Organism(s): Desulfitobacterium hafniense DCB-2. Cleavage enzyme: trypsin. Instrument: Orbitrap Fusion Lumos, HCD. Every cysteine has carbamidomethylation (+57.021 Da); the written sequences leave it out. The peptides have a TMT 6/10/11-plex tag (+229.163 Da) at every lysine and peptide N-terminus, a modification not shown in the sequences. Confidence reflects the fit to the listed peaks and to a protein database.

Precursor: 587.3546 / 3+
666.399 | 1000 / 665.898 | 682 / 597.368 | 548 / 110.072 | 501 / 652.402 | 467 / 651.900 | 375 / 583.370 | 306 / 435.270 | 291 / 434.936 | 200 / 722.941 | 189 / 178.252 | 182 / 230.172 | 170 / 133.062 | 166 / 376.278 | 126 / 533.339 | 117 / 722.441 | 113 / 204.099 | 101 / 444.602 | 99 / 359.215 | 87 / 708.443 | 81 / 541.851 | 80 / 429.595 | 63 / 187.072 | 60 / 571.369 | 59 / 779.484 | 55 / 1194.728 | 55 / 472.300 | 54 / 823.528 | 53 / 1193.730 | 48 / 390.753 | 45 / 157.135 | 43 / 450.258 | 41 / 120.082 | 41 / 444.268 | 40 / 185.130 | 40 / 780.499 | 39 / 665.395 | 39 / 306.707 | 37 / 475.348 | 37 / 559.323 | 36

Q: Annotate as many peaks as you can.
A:
| m/z | ion |
|---|---|
| 666.399 | b9 2+ isotope |
| 665.898 | b9 2+ |
| 597.368 | b8 2+ |
| 110.072 | imm(H) |
| 722.941 | b10 2+ isotope |
| 230.172 | tag ion |
| 133.062 | y1 |
| 533.339 | b7 2+ |
| 722.441 | b10 2+ |
| 204.099 | y2 |
| 359.215 | b1 |
| 187.072 | y2-NH3 |
| 571.369 | b3 |
| 1194.728 | b8 isotope |
| 472.300 | b2 |
| 823.528 | b5-NH3 |
| 1193.730 | b8 |

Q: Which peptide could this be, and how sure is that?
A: EIVIRPQQHLLAN
Conf.: confident, 99%

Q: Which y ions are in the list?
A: y1 and y2.

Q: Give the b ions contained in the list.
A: b1, b2, b3, b7, b8, b9 and b10.

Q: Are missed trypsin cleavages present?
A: No site was missed.